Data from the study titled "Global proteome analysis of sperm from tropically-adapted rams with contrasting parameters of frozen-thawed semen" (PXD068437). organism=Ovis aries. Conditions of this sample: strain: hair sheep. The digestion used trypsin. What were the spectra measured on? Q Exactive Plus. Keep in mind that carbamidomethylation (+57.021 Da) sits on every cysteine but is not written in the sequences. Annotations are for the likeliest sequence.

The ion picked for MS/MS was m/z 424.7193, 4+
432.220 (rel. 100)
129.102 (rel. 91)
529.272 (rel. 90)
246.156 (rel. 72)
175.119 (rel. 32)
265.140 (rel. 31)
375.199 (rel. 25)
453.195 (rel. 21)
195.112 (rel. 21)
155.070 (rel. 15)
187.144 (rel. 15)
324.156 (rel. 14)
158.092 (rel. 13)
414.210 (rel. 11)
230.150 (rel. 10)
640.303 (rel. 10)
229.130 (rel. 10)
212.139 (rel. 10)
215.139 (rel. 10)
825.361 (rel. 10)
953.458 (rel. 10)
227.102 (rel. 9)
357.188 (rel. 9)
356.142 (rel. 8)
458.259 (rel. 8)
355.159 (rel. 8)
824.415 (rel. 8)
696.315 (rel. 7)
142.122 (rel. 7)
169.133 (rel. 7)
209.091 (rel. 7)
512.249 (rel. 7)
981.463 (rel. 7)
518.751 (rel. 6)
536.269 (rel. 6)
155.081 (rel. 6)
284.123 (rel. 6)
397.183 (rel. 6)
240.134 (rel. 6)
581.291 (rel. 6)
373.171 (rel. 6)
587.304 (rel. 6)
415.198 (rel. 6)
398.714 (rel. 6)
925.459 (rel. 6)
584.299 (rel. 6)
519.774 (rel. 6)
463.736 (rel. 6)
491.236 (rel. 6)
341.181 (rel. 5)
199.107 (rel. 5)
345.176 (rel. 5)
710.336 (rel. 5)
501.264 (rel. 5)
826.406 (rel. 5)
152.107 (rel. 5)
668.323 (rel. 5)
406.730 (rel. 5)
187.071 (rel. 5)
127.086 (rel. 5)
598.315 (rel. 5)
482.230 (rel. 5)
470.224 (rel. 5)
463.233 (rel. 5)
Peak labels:
- 175.119: y1
- 246.156: y2
- 375.199: y3
- 432.220: y4
- 529.272: y5
- 265.140: y5^2
- 981.463: y9
- 491.236: y9^2
- 215.139: b2
- 458.259: b4
- 587.304: b5
- 406.730: b7^2
- 519.774: b9^2
- 584.299: b10^2
- 158.092: y1-NH3
- 229.130: y2-NH3
- 357.188: y3-H2O
- 414.210: y4-H2O
- 415.198: y4-NH3
- 512.249: y5-NH3
- 640.303: y6-H2O
- 482.230: y9-H2O^2
- 187.144: a2
- 127.086: int PG-CO
- 155.081: int PG
- 187.071: int GE
- 195.112: int PP
- 199.107: int PE-CO
- 209.091: int PE-H2O
- 212.139: int TK-H2O
- 227.102: int PE
- 230.150: int TK
- 284.123: int EPG
- 324.156: int PPE
- 345.176: int TKD
- 355.159: int PGEA
- 356.142: int PEE
- 373.171: int KDE
- 453.195: int PPEE
- 470.224: int DEKP
- 501.264: int KDEK
Peptide call: LTKDEKPPEEPGEAR
Match probability: 0.99
Modifications: none